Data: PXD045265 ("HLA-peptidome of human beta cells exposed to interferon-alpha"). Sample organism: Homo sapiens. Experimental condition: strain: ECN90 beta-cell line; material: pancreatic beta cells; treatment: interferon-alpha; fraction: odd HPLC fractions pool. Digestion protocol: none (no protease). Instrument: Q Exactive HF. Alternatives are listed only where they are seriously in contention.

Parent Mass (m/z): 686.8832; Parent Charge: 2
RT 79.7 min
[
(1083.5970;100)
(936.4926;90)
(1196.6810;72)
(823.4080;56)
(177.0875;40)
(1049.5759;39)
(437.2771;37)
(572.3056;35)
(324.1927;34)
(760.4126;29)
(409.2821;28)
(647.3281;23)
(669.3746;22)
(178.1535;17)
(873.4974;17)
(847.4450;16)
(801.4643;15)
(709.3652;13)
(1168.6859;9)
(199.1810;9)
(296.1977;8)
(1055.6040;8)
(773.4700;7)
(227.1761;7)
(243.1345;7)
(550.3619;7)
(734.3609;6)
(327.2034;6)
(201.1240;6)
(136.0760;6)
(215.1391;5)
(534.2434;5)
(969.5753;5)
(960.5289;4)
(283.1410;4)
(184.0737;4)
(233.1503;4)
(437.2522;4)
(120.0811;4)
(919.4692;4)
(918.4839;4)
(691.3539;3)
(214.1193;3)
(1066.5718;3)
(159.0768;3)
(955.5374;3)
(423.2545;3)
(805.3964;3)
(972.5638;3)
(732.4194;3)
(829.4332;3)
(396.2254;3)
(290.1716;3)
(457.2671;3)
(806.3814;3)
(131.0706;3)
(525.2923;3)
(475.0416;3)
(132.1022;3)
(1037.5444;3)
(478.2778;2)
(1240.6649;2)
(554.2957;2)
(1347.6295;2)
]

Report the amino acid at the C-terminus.
A, alanine.

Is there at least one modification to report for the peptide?
Yes, the peptide bears cyclisation to pyroglutamate on the N-terminus.

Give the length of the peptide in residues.
The peptide has 13 residues.

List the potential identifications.
(pyro)-QVIILNHPGQISA (99%)

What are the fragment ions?
- y2, 177.0875
- y3, 290.1716
- y6, 572.3056
- y7, 709.3652
- y8, 823.4080
- y9, 936.4926
- y10, 1049.5759
- y10++, 525.2923
- b3, 324.1927
- b4, 437.2771
- b5, 550.3619
- b7, 801.4643
- b9, 955.5374
- b9++, 478.2778
- b10, 1083.5970
- b11, 1196.6810
- y2-H2O, 159.0768
- y6-H2O, 554.2957
- y7-H2O, 691.3539
- y8-H2O, 805.3964
- y8-NH3, 806.3814
- y9-H2O, 918.4839
- y9-NH3, 919.4692
- b10-NH3, 1066.5718
- a3, 296.1977
- a4, 409.2821
- a7, 773.4700
- a10, 1055.6040
- a11, 1168.6859
- internal II-CO, 199.1810
- internal IS, 201.1240
- internal II, 227.1761
- internal PGQ, 283.1410
- internal PGQI, 396.2254